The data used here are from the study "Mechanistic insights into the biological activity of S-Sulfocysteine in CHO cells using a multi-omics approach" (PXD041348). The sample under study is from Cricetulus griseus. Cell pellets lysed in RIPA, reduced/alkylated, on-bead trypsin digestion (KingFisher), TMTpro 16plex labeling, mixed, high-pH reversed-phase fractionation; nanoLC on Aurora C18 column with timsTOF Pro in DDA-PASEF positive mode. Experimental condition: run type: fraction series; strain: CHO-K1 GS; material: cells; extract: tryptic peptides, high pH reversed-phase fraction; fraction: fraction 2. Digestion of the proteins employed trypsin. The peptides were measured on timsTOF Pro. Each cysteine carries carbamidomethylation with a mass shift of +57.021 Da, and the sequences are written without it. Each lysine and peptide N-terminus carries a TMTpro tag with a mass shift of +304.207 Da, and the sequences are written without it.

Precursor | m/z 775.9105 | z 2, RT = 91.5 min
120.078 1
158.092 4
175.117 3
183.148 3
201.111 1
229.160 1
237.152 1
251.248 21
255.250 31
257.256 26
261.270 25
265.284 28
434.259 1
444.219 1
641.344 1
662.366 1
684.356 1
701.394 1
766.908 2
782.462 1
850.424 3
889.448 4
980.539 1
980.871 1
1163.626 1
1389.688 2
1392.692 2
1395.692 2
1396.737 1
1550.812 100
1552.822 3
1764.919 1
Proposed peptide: EIDGMPLTQSR
Match confidence: 0.80
Alternative assignments: another sequence or form (confidence 0.20)
Observed mass: 1549.806 Da
Peak annotations:
158.092 y1-17
175.117 y1
434.259 b1
662.366 b3
684.356 y6-17
701.394 y6
766.908 parent-18^2+
850.424 b5
889.448 y8
1550.812 parent